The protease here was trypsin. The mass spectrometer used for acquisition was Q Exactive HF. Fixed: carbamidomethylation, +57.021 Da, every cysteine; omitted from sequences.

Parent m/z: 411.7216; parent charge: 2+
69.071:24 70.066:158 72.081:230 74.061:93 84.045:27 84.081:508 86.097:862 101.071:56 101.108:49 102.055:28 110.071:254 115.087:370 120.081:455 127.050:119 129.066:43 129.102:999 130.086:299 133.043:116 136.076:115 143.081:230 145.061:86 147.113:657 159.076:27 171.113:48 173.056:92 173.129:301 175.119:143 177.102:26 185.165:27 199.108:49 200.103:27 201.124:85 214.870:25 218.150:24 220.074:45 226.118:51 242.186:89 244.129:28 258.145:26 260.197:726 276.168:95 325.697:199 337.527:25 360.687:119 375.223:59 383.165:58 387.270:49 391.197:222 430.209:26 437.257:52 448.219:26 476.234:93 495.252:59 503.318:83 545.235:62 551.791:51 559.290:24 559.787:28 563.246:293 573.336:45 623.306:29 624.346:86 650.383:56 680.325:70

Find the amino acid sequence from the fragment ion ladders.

The precursor sits at m/z 411.7216 with charge 2+, so the neutral mass is 821.429 Da.

Here is the y series, read from the C-terminus and starting from water plus a proton (19.018):
y1 147.113: +128.095 = K
y2 260.197: +113.084 = L/I
y3 375.223: +115.026 = D
y4 503.318: +128.095 = K
y5 650.383: +147.065 = F
MH+ - last y ion: 172.05 = a gap that fits D + G (order open)

b ions in order from the N-terminus, measured from a proton (1.007):
b2 173.056: +172.049 = a gap that fits D + G (order open)
b4 448.219: +275.163 = a gap that fits F + K (order open)
b5 563.246: +115.027 = D
MH+ minus water minus the last b ion: 241.18 = a gap that fits K + L/I (order open)

Result: <gap 172.049>FKDLK, incomplete where a mass is shown. Each L may be isoleucine.

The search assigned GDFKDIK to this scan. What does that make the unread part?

GD accounts for the 172.049 gap (calc. 172.048).
Peptide mass: 821.428 Da (calculated).

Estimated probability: 99%
Peak labels:
84.081 → imm K-NH3
86.097 → imm L/I
101.108 → imm K
120.081 → imm F
129.102 → y1-H2O
130.086 → y1-NH3
145.061 → a2
147.113 → y1
173.056 → b2
242.186 → y2-H2O
244.129 → int. KD
260.197 → y2
276.168 → int. FK
325.697 → y5^2
375.223 → y3
391.197 → int. DFK
430.209 → b4-H2O
448.219 → b4
503.318 → y4
545.235 → b5-H2O
563.246 → b5
650.383 → y5